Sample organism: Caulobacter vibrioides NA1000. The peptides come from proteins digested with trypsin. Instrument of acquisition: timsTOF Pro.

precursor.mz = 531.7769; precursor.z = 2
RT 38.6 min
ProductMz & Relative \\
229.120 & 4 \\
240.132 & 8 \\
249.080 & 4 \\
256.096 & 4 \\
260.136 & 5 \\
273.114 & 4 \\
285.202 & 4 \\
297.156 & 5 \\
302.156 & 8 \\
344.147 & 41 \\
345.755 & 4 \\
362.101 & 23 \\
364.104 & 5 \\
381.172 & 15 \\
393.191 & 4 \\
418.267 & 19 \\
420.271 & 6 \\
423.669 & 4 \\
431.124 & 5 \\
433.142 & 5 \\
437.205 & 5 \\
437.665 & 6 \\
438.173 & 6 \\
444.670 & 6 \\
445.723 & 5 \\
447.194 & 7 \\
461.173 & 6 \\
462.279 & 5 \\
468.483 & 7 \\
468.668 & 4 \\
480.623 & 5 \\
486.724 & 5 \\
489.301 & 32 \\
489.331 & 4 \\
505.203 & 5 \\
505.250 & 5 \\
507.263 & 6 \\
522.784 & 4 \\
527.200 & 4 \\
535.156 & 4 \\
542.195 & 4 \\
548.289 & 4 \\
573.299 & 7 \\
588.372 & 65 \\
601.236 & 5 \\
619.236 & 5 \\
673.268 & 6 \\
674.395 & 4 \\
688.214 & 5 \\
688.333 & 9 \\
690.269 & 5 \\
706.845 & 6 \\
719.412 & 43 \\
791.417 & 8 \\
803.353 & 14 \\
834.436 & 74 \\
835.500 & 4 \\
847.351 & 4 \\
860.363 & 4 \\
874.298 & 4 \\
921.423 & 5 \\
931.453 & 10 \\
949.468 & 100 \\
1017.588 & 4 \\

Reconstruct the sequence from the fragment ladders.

The precursor has m/z 531.7769 and charge 2+, which gives a neutral mass of 1061.539 Da.

y fragments, read from the C-terminus, starting with one water and one proton (19.018):
y? 418.267: +399.249 = unidentified residues
y? 489.301: +71.034 = A
y? 588.372: +99.071 = V
y? 719.412: +131.040 = M
y? 834.436: +115.024 = D
y? 949.468: +115.032 = D
From the final y ion to the full peptide (MH+): 113.08 = L/I

b ladder (N-terminus first), start = proton (1.007):
b2 229.120: +228.113 = possibly D + L/I, or E + V, or M + P (order not shown)
b3 344.147: +115.027 = D
b? 803.353: +459.206 = unidentified residues
From the final b ion to the full peptide (MH+, water subtracted): 241.18 = possibly K + L/I (order not shown)

From b 803.353, y 418.267 and the neutral mass: 158.07 = possibly A + S, or G + T (order not shown)

These steps get as far as LDDMVA[158.07 Da][241.18 Da], leaving the gaps open. L = Leu or Ile.

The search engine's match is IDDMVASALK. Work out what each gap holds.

158.07 Da is SA, whose residues add up to 158.069.
241.18 Da is LK, whose residues add up to 241.179.
Peptide mass: 1061.543 Da (calculated).

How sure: confident, 99%
Fragment matches:
418.267 y4
489.301 y5 +A
588.372 y6 +V
719.412 y7 +M
834.436 y8 +D
949.468 y9 +D
229.120 b2 +ID
344.147 b3 +D
803.353 b8
931.453 y9-H2O
302.156 int(MVA)
362.101 int(DDM)
461.173 int(DDMV)